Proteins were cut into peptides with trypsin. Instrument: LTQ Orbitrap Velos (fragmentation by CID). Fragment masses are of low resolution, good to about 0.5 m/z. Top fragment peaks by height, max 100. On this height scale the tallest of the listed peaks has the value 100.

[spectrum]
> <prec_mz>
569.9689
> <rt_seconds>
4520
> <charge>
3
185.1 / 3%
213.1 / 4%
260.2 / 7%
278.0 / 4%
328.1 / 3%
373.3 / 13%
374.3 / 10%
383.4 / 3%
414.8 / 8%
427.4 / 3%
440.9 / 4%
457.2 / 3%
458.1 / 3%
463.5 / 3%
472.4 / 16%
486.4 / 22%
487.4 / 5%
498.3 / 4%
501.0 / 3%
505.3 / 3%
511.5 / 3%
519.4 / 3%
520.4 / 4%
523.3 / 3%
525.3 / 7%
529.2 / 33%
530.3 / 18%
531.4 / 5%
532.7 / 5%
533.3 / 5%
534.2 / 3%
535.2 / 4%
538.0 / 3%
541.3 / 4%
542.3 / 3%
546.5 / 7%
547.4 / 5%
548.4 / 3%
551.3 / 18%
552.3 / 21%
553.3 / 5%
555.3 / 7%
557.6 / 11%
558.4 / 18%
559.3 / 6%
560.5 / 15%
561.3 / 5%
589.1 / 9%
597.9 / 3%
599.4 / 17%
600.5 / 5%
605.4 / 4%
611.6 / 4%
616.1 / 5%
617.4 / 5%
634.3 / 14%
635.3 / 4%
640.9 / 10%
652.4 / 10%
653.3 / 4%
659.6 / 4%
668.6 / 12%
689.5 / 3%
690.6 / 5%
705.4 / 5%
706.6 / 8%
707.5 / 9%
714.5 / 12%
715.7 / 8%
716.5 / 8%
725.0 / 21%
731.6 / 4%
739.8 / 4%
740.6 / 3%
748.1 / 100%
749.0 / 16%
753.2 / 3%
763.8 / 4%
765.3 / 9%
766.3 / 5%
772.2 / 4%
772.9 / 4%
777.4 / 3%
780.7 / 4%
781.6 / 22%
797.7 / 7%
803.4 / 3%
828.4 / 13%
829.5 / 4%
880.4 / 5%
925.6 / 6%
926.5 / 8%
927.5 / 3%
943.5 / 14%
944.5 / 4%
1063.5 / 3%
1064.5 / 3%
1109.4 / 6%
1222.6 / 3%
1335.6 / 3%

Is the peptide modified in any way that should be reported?
No, none.

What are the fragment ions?
529.2: y9++ | 486.4: y4 | 781.6: b13++ | 725.0: b12++ | 551.3: b4 | 599.4: y5 | 472.4: y8++ | 943.5: y8 | 634.3: b5-H2O | 373.3: y3 | 828.4: y7 | 668.6: b11++ | 714.5: y6 | 652.4: b5 | 765.3: b6 | 414.8: y7++ | 926.5: y8-NH3 | 1109.4: b9 | 487.4: y4 M+1 | 600.5: y5 M+1 | 880.4: b7 | 766.3: b6 M+1 | 653.3: b5 M+1 | 944.5: y8 M+1 | 829.5: y7 M+1 | 278.0: b2 | 1335.6: b11 | 927.5: y8-NH3 M+1 | 1222.6: b10

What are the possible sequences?
YNSWTLDNDILLIK
Est. probability: 0.99

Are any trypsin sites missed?
None.

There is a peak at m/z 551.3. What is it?
m/z 551.3, ion b4, the first 4 residues (YNSW), charge 1+.

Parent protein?
trypsin (PRSS2, A0A4X1UYH1), residues 99 to 112.

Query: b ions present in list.
b2, b4, b5, b6, b7, b9, b10, b11, b12 and b13.